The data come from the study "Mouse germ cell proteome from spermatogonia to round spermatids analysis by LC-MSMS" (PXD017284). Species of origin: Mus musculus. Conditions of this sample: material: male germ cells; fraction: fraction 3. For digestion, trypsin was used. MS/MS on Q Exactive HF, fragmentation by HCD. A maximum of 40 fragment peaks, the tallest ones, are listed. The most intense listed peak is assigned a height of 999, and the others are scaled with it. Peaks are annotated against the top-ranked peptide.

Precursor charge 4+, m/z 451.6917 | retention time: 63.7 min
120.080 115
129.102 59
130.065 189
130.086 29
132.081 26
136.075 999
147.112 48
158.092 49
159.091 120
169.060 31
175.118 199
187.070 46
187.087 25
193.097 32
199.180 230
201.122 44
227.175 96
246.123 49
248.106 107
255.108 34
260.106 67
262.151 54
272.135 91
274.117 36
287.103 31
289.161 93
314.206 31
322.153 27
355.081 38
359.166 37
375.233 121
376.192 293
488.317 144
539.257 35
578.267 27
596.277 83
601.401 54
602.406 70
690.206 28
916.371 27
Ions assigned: [(175.118, "y1 +R"), (289.161, "y2 +N"), (376.192, "y3 +S"), (539.257, "y4 +Y"), (596.277, "y5 +G"), (227.175, "b2 +LI"), (314.206, "b3 +S"), (916.371, "b7"), (158.092, "y1-17"), (272.135, "y2-17"), (359.166, "y3-17"), (578.267, "y5-18"), (199.180, "a2"), (201.122, "int. IS"), (246.123, "int. SW-28"), (274.117, "int. SW"), (136.075, "immonium Y"), (159.091, "immonium W")]
Sequences that fit:
  LISWYDNEYGYSNR + an aluminium ion in place of three protons (+23.958 Da) (site open) (prob. 90%)